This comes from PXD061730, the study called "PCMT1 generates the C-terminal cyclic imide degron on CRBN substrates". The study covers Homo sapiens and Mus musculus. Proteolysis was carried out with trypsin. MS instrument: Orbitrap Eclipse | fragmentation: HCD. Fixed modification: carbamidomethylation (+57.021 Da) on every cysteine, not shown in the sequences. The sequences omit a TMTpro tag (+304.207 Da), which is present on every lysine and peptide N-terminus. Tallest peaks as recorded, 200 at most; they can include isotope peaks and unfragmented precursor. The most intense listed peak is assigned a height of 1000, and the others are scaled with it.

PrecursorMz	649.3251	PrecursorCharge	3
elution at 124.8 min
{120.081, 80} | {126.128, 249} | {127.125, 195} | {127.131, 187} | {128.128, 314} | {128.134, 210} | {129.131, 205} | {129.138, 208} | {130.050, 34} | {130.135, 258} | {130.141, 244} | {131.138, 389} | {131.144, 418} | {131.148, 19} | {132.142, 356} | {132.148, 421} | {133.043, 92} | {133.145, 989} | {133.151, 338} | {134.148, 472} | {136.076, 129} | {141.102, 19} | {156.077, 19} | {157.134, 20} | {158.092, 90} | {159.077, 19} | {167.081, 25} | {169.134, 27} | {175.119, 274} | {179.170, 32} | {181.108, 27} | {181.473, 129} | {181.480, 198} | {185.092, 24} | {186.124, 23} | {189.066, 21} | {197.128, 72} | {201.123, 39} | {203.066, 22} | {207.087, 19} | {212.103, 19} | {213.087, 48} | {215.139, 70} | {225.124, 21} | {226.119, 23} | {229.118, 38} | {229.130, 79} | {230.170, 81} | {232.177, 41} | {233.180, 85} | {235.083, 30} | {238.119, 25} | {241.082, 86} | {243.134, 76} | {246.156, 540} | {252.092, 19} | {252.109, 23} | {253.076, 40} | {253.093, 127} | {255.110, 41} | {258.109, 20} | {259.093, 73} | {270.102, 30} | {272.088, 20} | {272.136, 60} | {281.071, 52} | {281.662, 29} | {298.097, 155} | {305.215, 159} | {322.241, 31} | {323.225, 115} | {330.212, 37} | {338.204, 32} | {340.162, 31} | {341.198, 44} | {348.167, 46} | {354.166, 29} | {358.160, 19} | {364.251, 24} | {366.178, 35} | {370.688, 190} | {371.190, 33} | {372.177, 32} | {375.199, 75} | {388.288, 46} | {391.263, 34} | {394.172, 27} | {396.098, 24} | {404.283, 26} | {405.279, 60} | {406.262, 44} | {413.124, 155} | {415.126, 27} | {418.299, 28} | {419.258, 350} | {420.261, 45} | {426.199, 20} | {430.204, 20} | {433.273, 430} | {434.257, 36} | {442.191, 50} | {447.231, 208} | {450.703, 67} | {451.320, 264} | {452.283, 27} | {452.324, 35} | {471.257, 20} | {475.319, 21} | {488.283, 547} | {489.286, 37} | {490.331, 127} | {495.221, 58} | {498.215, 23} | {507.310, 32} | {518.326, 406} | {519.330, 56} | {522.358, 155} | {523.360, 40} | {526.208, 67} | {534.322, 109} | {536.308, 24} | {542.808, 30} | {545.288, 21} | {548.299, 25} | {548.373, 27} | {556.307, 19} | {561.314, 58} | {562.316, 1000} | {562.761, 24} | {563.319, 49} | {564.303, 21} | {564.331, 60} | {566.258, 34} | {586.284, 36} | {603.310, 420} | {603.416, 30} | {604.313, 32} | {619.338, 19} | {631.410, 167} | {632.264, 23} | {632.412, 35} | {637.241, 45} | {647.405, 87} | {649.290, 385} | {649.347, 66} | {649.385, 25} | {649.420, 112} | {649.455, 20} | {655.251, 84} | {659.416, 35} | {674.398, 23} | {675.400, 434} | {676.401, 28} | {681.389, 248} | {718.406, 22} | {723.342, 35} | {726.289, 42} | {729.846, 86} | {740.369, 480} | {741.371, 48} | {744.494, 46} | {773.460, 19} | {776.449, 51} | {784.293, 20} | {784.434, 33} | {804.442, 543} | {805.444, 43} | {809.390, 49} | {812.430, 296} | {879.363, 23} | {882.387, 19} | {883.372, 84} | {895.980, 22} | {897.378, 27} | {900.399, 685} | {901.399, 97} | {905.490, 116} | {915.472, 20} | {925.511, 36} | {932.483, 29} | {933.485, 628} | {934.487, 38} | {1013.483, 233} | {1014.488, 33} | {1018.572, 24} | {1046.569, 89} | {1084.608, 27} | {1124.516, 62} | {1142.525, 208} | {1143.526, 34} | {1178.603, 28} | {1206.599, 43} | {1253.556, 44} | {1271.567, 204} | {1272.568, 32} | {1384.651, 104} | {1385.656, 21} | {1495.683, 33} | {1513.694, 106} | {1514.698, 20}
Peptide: QELEEICHDLEAR [99%]
Modified residues: only the fixed ones | Molecular formula: C75[13C]7H133N21[15N]2O29S | Error: -0.1 ppm | Intensity explained: 71% | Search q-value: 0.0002 | Order taken from the database: none
Peak annotations:
126.128	reporter ion
127.125	reporter ion
127.131	reporter ion
128.128	reporter ion
128.134	reporter ion
129.131	reporter ion
129.138	reporter ion
130.135	reporter ion
130.141	reporter ion
131.138	reporter ion
131.144	reporter ion
131.148	reporter ion
132.142	reporter ion
132.148	reporter ion
133.043	imm. C(cam)
133.145	reporter ion
133.151	reporter ion
134.148	reporter ion
158.092	y1-NH3
175.119	y1
201.123	internal DL-CO
215.139	internal EL-CO
225.124	internal EL-H2O
229.118	internal DL
229.130	y2-NH3
241.082	internal EE-H2O
243.134	internal EL
246.156	y2
253.093	internal HD
259.093	internal EE
270.102	internal CH-CO
298.097	internal CH
305.215	whole tag
354.166	internal ELE-H2O
358.160	internal DLE
366.178	internal HDL
370.688	y6++
371.190	y6++ iso1
372.177	internal ELE
375.199	y3
405.279	a1
413.124	internal CHD
433.273	b1
442.191	y7-NH3++
450.703	y7++
471.257	y4-NH3
488.283	y4
489.286	y4 iso1
495.221	internal HDLE
526.208	internal ICHD
534.322	a2
545.288	b2-NH3
562.316	b2
562.761	y9-H2O++
563.319	b2 iso1
586.284	y5-NH3
603.310	y5
604.313	y5 iso1
647.405	a3
675.400	b3
676.401	b3 iso1
723.342	y6-NH3
729.846	b9++
740.369	y6
741.371	y6 iso1
776.449	a4
804.442	b4
805.444	b4 iso1
882.387	y7-H2O
883.372	y7-NH3
900.399	y7
901.399	y7 iso1
905.490	a5
915.472	b5-H2O
933.485	b5
934.487	b5 iso1
1013.483	y8
1014.488	y8 iso1
1018.572	a6
1046.569	b6
1124.516	y9-H2O
1142.525	y9
1143.526	y9 iso1
1178.603	a7
1206.599	b7
1253.556	y10-H2O
1271.567	y10
1272.568	y10 iso1
1384.651	y11
1385.656	y11 iso1
1495.683	y12-H2O
1513.694	y12
1514.698	y12 iso1